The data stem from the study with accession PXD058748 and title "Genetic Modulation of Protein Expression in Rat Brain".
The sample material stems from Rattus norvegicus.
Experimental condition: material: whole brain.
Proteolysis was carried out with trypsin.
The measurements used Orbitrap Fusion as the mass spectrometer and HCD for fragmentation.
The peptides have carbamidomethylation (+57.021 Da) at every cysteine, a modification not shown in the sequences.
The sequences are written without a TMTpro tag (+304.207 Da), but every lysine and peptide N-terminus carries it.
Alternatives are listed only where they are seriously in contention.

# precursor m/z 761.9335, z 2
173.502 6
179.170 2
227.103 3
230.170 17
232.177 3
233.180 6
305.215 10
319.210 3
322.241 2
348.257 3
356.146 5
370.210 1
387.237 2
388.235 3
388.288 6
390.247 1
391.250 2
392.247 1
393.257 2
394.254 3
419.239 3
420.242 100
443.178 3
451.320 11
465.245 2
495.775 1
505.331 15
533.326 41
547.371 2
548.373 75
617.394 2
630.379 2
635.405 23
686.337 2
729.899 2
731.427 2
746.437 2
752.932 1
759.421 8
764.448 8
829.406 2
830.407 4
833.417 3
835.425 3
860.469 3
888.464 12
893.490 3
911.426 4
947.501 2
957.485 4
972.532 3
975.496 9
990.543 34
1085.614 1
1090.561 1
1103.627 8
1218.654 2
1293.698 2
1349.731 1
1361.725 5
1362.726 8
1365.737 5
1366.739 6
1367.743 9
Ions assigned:
  451.320 y1
  548.373 y2
  635.405 y3
  764.448 y4
  893.490 y5
  990.543 y6
  495.775 y6(2+)
  1103.627 y7
  420.242 b1
  533.326 b2
  630.379 b3
  759.421 b4
  888.464 b5
  975.496 b6
  617.394 y3-18
  746.437 y4-18
  972.532 y6-18
  1085.614 y7-18
  957.485 b6-18
  392.247 a1
  505.331 a2
  731.427 a4
  860.469 a5
  947.501 a6
  752.932 precursor-18(2+)
  227.103 PE internal
  356.146 PEE internal
  443.178 PEES internal
  305.215 tag ion
Putative peptide: DIPEESPK (99%)
Calculated mass: 1521.8536 Da
Precursor mass error: -0.7 ppm
Explained intensity: 75%
Cleavages seen: 7 of 7
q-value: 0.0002
Measured neutral mass: 1521.852 Da